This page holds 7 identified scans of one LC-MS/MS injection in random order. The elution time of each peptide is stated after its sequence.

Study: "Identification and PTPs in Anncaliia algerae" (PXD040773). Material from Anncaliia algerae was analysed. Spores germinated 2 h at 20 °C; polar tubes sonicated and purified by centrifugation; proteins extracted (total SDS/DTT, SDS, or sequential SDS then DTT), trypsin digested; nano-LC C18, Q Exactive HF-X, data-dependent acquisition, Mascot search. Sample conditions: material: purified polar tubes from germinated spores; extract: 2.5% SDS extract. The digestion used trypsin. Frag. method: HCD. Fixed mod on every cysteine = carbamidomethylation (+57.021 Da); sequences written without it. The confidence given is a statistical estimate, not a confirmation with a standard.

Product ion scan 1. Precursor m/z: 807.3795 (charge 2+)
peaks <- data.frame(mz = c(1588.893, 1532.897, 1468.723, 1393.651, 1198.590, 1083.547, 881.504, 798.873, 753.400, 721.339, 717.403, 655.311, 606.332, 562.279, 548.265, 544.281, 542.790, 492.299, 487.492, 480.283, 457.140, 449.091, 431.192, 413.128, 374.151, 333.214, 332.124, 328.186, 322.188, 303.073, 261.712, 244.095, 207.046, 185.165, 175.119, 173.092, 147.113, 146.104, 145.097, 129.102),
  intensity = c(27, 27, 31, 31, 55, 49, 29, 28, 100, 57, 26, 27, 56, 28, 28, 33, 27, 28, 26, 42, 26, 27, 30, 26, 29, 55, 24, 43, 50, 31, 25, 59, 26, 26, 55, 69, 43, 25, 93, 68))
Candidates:
- TANEDSDKFNAVFR | 0.99
Marked peaks: {"145.097": "a2", "173.092": "b2", "175.119": "y1", "244.095": "internal-NE", "322.188": "y2", "492.299": "y4", "606.332": "y5", "655.311": "y11-18^2+", "721.339": "y12^2+", "753.400": "y6", "798.873": "p-17^2+", "881.504": "y7", "1083.547": "y9", "1198.590": "y10"}
RT: 21.0 min

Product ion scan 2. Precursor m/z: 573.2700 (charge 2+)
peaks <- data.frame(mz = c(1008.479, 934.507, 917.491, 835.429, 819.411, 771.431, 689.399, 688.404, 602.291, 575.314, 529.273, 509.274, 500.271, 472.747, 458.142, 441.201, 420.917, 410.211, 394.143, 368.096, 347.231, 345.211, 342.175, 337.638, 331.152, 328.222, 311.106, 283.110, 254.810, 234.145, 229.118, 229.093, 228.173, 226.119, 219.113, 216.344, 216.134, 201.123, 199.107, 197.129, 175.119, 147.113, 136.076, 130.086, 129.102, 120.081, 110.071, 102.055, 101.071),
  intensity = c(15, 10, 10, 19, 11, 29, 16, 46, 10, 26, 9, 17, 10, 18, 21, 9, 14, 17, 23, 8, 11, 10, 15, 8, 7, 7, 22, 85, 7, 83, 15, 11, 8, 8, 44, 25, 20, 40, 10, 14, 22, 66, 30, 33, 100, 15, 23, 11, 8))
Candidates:
- M(ox)YM(ox)LNNISK | 0.99
Marked peaks: {"129.102": "y1-18", "130.086": "y1-17", "136.076": "Imm-Y", "147.113": "y1", "201.123": "internal-IS", "216.134": "y2-18", "229.093": "internal-NN", "234.145": "y2", "283.110": "a2", "311.106": "b2", "342.175": "internal-LNN", "347.231": "y3", "394.143": "b3-64", "458.142": "b3", "575.314": "y5", "688.404": "y6", "771.431": "y7-64", "835.429": "y7"}
RT: 15.7 min

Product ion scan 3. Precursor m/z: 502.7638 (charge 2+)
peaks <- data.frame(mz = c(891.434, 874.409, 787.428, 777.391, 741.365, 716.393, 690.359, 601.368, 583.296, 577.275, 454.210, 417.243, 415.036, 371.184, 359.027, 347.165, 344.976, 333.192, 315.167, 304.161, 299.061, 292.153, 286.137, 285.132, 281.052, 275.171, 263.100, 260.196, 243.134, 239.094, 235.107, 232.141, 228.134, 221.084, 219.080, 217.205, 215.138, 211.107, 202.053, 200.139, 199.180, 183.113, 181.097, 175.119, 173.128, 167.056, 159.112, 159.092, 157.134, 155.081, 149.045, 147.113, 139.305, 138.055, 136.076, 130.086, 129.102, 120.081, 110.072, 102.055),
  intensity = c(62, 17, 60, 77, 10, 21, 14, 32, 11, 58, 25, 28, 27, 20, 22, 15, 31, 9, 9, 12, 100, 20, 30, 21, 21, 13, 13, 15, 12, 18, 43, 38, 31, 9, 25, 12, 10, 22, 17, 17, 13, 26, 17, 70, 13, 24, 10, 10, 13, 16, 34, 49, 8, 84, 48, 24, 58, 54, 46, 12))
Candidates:
- INSLCLER | 0.99
Marked peaks: {"102.055": "Imm-E", "175.119": "y1", "200.139": "a2", "211.107": "b2-17", "228.134": "b2", "304.161": "y2", "315.167": "b3", "417.243": "y3", "577.275": "y4", "690.359": "y5", "777.391": "y6", "874.409": "y7-17", "891.434": "y7"}
RT: 17.9 min

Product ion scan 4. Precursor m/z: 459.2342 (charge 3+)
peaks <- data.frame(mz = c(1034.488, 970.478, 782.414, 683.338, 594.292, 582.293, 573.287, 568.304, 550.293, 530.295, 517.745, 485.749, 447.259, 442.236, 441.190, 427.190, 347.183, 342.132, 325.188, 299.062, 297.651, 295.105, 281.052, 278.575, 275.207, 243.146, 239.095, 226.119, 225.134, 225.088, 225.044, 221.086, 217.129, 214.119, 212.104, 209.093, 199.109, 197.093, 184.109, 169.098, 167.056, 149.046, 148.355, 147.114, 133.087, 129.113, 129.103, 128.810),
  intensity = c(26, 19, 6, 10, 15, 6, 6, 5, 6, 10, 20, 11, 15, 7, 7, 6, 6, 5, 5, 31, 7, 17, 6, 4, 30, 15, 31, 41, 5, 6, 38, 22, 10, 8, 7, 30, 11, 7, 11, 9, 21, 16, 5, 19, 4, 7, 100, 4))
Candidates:
- VNKPEDVM(ox)GDKK | 0.99
Marked peaks: {"129.103": "y1-18", "147.114": "y1", "197.093": "b2-17", "214.119": "b2", "275.207": "y2", "297.651": "y5^2+", "325.188": "b3-17", "342.132": "internal-PED", "347.183": "y6^2+", "447.259": "y4", "485.749": "y9-64^2+", "517.745": "y9^2+", "530.295": "y5-64", "550.293": "b5-18", "568.304": "b5", "573.287": "y10-17^2+", "594.292": "y5", "683.338": "b6", "782.414": "b7", "1034.488": "y9"}
RT: 6.4 min

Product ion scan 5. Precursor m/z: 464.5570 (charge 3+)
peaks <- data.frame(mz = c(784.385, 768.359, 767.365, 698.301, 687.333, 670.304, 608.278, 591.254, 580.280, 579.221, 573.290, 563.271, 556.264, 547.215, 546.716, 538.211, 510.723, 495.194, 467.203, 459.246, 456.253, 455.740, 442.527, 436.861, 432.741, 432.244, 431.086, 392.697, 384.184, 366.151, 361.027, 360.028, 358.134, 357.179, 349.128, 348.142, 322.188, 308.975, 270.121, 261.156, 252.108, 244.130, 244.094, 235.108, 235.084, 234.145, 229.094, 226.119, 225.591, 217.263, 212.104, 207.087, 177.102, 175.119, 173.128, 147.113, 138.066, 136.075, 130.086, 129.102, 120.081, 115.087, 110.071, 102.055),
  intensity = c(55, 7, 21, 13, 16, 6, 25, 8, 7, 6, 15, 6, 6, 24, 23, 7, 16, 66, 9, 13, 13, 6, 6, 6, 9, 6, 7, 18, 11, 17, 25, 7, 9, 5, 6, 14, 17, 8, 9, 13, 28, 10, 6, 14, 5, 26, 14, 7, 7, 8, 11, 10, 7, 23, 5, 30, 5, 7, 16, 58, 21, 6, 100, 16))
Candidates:
- HNNELPNNHFR | 0.99
Marked peaks: {"102.055": "Imm-E", "110.071": "Imm-H", "120.081": "Imm-F", "175.119": "y1", "212.104": "internal-PN", "229.094": "internal-NN", "235.084": "b2-17", "244.094": "internal-NE", "252.108": "b2", "322.188": "y2", "348.142": "b3-18", "349.128": "b3-17", "357.179": "internal-NEL", "358.134": "internal-NNE", "366.151": "b3", "384.184": "y6-17^2+", "392.697": "y6^2+", "459.246": "y3", "467.203": "a4", "495.194": "b4", "556.264": "y4-17", "573.290": "y4", "580.280": "a5", "591.254": "b5-17", "608.278": "b5", "670.304": "y5-17", "687.333": "y5", "767.365": "y6-17", "784.385": "y6"}
RT: 11.0 min

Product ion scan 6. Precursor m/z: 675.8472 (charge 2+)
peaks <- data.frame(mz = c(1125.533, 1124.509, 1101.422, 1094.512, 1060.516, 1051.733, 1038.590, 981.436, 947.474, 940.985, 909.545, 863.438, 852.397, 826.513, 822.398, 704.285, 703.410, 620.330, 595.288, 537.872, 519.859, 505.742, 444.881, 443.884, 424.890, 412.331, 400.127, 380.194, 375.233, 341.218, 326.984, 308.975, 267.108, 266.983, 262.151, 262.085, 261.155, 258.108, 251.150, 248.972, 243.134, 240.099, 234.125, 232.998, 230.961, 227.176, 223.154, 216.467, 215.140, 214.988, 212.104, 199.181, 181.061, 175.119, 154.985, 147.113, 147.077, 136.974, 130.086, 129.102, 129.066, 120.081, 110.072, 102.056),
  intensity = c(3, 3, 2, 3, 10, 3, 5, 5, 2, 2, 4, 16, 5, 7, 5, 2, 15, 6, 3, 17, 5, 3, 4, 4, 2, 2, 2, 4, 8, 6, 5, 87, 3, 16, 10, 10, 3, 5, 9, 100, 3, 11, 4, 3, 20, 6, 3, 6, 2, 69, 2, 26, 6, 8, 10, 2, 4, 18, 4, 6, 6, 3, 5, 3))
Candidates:
- LINM(ox)CGGTIISR | 0.99
Marked peaks: {"175.119": "y1", "199.181": "a2", "227.176": "b2", "262.151": "y2", "341.218": "b3", "375.233": "y3", "505.742": "y9^2+", "703.410": "y7", "863.438": "y8", "1060.516": "y10-64", "1124.509": "y10"}
RT: 19.4 min

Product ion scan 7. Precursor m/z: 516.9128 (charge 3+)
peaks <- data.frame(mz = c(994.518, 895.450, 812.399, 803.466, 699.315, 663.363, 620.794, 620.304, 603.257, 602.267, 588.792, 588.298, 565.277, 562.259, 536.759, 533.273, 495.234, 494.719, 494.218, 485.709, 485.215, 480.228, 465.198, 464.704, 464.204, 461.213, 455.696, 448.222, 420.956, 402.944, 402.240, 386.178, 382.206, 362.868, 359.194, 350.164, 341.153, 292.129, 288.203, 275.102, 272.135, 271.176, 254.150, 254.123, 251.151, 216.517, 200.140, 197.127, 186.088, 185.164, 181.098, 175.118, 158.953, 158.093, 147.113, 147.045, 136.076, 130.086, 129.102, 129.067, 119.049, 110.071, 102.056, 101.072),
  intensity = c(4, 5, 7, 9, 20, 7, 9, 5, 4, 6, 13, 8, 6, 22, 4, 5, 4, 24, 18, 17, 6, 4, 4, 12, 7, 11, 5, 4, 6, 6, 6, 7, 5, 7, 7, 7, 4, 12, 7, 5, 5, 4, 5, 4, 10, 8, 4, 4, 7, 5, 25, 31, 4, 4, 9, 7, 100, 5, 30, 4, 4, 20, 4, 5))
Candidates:
- YQQGLM(ox)IHTGNDR | 0.99
Marked peaks: {"101.072": "Imm-Q", "110.071": "Imm-H", "136.076": "Imm-Y", "158.093": "y1-17", "175.118": "y1", "186.088": "internal-QG", "251.151": "internal-IH", "272.135": "y2-18", "275.102": "b2-17", "292.129": "b2", "341.153": "y6-18^2+", "350.164": "y6^2+", "386.178": "y3-18", "448.222": "y8-64^2+", "461.213": "y4", "480.228": "y8^2+", "533.273": "y10-64^2+", "536.759": "y9^2+", "562.259": "y5", "565.277": "y10^2+", "620.304": "y11-18^2+", "620.794": "y11-17^2+", "699.315": "y6", "812.399": "y7"}
RT: 13.3 min